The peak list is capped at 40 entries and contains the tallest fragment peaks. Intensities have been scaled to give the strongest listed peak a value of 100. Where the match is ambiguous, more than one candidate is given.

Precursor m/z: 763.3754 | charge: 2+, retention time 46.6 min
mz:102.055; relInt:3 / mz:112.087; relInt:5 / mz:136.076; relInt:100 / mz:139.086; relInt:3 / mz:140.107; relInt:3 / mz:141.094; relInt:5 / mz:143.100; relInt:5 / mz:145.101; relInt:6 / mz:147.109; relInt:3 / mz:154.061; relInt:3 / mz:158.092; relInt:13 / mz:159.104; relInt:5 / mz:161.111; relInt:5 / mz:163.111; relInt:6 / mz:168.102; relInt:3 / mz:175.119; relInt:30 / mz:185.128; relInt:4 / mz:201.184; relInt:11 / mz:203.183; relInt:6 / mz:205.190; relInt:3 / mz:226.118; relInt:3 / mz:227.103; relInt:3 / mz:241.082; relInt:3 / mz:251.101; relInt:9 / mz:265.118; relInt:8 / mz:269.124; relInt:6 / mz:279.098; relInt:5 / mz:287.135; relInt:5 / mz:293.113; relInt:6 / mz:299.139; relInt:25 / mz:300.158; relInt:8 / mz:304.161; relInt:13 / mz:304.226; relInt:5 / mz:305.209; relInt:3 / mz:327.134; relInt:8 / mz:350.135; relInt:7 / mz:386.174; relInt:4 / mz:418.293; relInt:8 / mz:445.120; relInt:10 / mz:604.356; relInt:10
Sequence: (+304.21)-IADYYYEER
Est. probability: 99%
Theoretical neutral mass: 1524.7403 Da
Cleavages seen: 4 of 8
Protein: Nucleoporin NUP188 (Nup188, F1LRC6)
Location: 125-133
Precursor neutral mass: 1524.736 Da
Order taken from the database: A2-D3, Y4-E7
Peak assignments:
imm. E	102.055
imm. R-17	112.087
imm. Y	136.076
y1-17	158.092
y1	175.119
int. DY-28	251.101
int. YE-28	265.118
int. DY	279.098
y2-17	287.135
int. YE	293.113
int. YY-28	299.139
y2	304.161
tag ion	305.209
int. YY	327.134
int. ADY	350.135
b1	418.293
b3	604.356

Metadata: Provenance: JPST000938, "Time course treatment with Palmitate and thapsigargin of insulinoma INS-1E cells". Sample: Rattus rattus. Experimental condition: material: INS-1E insulinoma cells; strain: INS-1E. Enzyme used for proteolysis: trypsin. Acquisition: HCD on LTQ Orbitrap Velos.